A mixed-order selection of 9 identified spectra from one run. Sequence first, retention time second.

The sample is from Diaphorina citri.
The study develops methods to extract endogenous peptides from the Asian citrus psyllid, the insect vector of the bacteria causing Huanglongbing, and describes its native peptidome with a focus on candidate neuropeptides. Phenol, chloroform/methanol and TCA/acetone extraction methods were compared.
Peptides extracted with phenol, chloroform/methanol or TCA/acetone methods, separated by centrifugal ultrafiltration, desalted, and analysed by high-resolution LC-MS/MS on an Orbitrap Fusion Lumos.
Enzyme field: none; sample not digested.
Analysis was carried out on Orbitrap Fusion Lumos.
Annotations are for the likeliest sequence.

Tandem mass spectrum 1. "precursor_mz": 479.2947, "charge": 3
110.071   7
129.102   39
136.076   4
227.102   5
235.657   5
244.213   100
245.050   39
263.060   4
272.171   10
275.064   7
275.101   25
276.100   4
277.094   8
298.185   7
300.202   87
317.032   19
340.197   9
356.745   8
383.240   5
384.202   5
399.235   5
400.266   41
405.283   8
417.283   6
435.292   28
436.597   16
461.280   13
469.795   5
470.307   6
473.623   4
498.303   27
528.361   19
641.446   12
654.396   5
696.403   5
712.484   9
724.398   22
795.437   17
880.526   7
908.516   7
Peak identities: y3 (400.266), y4 (528.361), y5 (641.446), y6 (712.484), y6 2+ (356.745), y8 2+ (469.795), b3 (399.235), b4 (498.303), b5 2+ (298.185), b6 (724.398), b7 (795.437), b8 (908.516), y1-H2O (129.102), y3-NH3 (383.240), y8-NH3 2+ (461.280), a4 (470.307), a6 (696.403), a8 (880.526), precursor-NH3 3+ (473.623)
Proposed peptides:
1) IREVPEALKPRK: 0.99
Elution time: 21.2 minutes

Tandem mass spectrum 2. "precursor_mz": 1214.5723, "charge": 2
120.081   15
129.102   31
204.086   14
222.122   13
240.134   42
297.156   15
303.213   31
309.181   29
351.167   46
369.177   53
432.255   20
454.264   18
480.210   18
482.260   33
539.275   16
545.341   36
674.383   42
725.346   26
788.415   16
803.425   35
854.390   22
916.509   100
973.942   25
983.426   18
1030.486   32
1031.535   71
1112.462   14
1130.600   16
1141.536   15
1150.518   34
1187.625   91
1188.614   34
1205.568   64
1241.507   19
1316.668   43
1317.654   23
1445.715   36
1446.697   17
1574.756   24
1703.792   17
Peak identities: y2 (303.213), y3 (432.255), y4 (545.341), y5 (674.383), y6 (803.425), y7 (916.509), y8 (1031.535), y9 (1130.600), y10 (1187.625), y11 (1316.668), y12 (1445.715), y13 (1574.756), y14 (1703.792), y17 2+ (973.942), y18 2+ (1030.486), b2 (240.134), b3 (369.177), b4 (482.260), b5 (539.275), b7 (725.346), b8 (854.390), b9 (983.426), b10 (1112.462), b11 (1241.507), y1-H2O (129.102), b2-H2O (222.122), b3-H2O (351.167), a4 (454.264), precursor-H2O 2+ (1205.568)
Proposed peptides:
1) [-17.0265]-QKELGGEEEEEGVDLEELERK: 0.99
Elution time: 34.0 minutes

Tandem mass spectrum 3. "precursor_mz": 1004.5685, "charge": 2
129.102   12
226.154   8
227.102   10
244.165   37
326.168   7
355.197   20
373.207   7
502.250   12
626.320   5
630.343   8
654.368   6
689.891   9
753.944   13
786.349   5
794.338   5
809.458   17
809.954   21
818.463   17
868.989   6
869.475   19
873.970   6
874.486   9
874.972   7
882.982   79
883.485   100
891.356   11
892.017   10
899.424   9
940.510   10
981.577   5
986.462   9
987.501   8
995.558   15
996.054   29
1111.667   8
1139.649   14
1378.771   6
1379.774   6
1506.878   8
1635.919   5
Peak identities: y2 (244.165), y3 (373.207), y4 (502.250), y5 (630.343), y8 (869.475), y9 (940.510), b2 (227.102), b3 (326.168), b9 (981.577), b11 (1139.649), b13 2+ (654.368), b14 (1378.771), b14 2+ (689.891), b15 (1506.878), b15 2+ (753.944), b16 (1635.919), b16 2+ (818.463), b17 2+ (882.982), y1-H2O (129.102), y2-H2O (226.154), y3-H2O (355.197), b16-H2O 2+ (809.458), b16-NH3 2+ (809.954), b17-H2O 2+ (873.970), precursor-H2O 2+ (995.558), precursor-NH3 2+ (996.054), b17 2+ M+1 (883.485), b14 M+1 (1379.774)
Proposed peptides:
1) PEVATKRKASAPAAKEEPK: 0.99
Elution time: 13.7 minutes

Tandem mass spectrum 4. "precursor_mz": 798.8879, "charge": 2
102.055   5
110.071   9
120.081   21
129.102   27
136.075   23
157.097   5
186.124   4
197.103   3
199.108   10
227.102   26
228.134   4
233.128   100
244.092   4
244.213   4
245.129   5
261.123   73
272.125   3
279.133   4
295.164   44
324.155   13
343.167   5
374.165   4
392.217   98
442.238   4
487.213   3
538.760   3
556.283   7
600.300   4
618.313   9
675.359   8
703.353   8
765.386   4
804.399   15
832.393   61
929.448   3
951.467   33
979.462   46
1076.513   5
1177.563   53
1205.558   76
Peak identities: y2 (295.164), y3 (392.217), y5 (618.313), y6 (765.386), b4 (442.238), b5 (556.283), b6 (703.353), b7 (832.393), b8 (979.462), b9 (1076.513), b9 2+ (538.760), b10 (1205.558), y5-H2O (600.300), b2-NH3 (197.103), a6 (675.359), a7 (804.399), a8 (951.467), a10 (1177.563), internal PE-CO (199.108), internal PE (227.102), internal PY-CO (233.128), internal FP (245.129), internal PY (261.123), internal PEP (324.155), imm E (102.055), imm F (120.081), imm Y (136.075)
Proposed peptides:
1) GREVNFEFPEPYL: 0.99
Elution time: 45.7 minutes

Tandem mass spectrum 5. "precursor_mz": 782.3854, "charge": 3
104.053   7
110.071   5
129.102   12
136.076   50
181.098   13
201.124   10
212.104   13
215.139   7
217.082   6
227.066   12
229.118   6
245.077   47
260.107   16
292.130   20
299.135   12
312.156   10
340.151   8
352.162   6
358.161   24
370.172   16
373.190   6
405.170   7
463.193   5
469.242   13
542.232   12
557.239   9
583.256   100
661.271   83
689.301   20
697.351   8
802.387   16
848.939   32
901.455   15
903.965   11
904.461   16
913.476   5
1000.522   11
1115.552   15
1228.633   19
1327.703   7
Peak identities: y3 (405.170), y4 (542.232), y5 (689.301), y6 (802.387), y7 (901.455), y8 (1000.522), y9 (1115.552), y10 (1228.633), y11 (1327.703), y15 2+ (848.939), b2 (245.077), b3 (358.161), y16-H2O 2+ (903.965), y16-NH3 2+ (904.461), b2-H2O (227.066), b3-H2O (340.151), a2 (217.082), internal DI-CO (201.124), internal PN (212.104), internal DI (229.118), internal YQ (292.130), internal PNS (299.135), internal PNSA (370.172), internal PNSAV (469.242), imm H (110.071), imm Y (136.076)
Proposed peptides:
1) EDIYQPNSAVLDVVIFHRDD: 0.99
Elution time: 46.8 minutes

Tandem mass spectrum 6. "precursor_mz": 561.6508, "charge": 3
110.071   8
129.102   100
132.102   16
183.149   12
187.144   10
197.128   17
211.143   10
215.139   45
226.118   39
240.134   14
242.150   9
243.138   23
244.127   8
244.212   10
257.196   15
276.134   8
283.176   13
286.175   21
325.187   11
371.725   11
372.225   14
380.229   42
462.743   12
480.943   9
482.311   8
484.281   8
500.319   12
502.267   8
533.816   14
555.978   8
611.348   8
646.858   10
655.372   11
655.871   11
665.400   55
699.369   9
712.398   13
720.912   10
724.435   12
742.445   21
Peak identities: y1 (132.102), y12 2+ (720.912), y12 3+ (480.943), b6 (742.445), b6 2+ (371.725), b8 2+ (484.281), b9 2+ (533.816), b11 2+ (655.372), b12 2+ (712.398), y2-H2O (242.150), y6-NH3 (699.369), y8-NH3 2+ (462.743), b6-H2O (724.435), b11-NH3 2+ (646.858), a2 (215.139), precursor-NH3 3+ (555.978), internal PQV (325.187), internal KKD (372.225), internal KKKD (500.319), b11 2+ M+1 (655.871)
Proposed peptides:
1) LEKKKDPQVKDNQL: 0.99
Elution time: 15.0 minutes

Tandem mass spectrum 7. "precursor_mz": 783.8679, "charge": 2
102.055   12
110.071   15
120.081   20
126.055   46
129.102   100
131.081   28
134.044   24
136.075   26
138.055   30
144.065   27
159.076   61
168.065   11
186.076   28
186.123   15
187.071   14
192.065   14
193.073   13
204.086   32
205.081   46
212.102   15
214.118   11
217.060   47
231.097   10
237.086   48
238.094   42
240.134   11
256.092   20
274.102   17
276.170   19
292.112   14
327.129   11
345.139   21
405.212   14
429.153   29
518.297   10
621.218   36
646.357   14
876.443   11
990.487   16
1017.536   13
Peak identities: y1 (134.044), y2 (205.081), y3 (292.112), b2 (276.170), b3 (405.212), b4 (518.297), b5 (646.357), b7 (876.443), b8 (990.487), y2-H2O (187.071), y3-H2O (274.102), y4-H2O (345.139), imm E (102.055), imm F (120.081)
Proposed peptides:
1) FKELQTENVDASAD: 0.99
Elution time: 24.8 minutes

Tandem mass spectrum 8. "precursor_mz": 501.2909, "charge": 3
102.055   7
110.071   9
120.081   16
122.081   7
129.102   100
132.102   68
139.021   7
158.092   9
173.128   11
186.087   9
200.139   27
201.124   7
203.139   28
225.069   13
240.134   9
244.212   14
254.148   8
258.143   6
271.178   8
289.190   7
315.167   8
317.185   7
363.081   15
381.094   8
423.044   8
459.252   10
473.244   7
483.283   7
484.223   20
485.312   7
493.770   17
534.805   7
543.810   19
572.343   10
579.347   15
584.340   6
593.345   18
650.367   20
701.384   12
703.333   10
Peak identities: y1 (132.102), y2 (203.139), y3 (317.185), b2 (200.139), b3 (271.178), b5 (459.252), b6 (572.343), b7 (701.384), b11 2+ (543.810), b12 2+ (593.345), b13 2+ (650.367), b3-NH3 (254.148), b11-H2O 2+ (534.805), b12-H2O 2+ (584.340), internal NA-CO (158.092), internal SL-CO (173.128), internal NA (186.087), internal SL (201.124), internal EK-H2O (240.134), internal EK (258.143), imm E (102.055)
Proposed peptides:
1) AKASTLEKSLGVNAL: 0.99
Elution time: 34.2 minutes

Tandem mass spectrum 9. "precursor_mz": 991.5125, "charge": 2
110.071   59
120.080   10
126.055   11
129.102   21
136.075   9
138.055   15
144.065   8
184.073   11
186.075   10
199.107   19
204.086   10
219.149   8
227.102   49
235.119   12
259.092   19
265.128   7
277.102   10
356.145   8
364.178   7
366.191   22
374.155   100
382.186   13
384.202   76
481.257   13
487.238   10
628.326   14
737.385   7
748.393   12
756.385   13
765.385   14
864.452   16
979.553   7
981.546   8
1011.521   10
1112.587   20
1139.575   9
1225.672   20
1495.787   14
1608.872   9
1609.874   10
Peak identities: y2 (277.102), y3 (374.155), y4 (487.238), b3 (384.202), b4 (481.257), b5 (628.326), b6 (765.385), b7 (864.452), b8 (1011.521), b9 (1139.575), b12 (1495.787), b12 2+ (748.393), b13 (1608.872), y2-H2O (259.092), y3-H2O (356.145), b3-H2O (366.191), a2 (219.149), a6 (737.385), internal PE-CO (199.107), internal PE (227.102), internal HP (235.119), internal HPF (382.186), internal PFHVFQ (756.385), imm H (110.071), imm F (120.080), b13 M+1 (1609.874)
Proposed peptides:
1) FVHPFHVFQKLDLPEE: 0.99
Elution time: 41.0 minutes